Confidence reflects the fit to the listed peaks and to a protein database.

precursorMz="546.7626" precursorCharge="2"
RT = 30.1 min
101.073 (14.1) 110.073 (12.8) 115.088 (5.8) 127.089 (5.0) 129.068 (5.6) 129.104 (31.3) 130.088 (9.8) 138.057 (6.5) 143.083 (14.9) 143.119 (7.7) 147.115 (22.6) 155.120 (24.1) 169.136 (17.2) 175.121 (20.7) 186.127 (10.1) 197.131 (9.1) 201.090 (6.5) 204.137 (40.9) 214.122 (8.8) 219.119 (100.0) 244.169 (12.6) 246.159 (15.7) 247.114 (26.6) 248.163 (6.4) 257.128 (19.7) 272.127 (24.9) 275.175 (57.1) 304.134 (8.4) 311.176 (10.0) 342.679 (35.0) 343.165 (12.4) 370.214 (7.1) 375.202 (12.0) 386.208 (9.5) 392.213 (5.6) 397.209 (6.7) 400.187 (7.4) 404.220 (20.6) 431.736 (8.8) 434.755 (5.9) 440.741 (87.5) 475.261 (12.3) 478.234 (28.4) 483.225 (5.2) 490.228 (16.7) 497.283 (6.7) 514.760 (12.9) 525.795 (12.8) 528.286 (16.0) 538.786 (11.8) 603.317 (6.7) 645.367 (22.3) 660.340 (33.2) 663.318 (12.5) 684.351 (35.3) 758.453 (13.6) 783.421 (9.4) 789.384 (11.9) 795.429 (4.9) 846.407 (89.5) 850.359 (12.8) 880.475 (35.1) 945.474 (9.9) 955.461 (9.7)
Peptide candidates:
* M[Oxidation]VGEGIDEAR, 99%
Modifications: oxidation on M1
Elemental formula: C43H73N13O18S
Monoisotopic mass: 1091.4917 Da
Intensity explained: 31%
Protein's organism: Leuconostoc gelidum
Fragment matches:
mz,ion
219.119,a2
846.407,y8
660.340,y6
247.114,b2
175.121,y1
490.228,y4
246.159,y2
514.760,parent-CH4SO 2+
343.165,int(VGEG)
375.202,y3
789.384,y7
945.474,y9
304.134,b3
603.317,y5

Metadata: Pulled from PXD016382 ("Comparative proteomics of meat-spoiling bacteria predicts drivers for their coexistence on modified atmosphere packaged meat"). Conditions of this sample: material: bacterial cells; medium: meat simulation medium; time: exponential growth phase. The digest was prepared with trypsin. How were the spectra acquired? On Q Exactive HF-X, using HCD.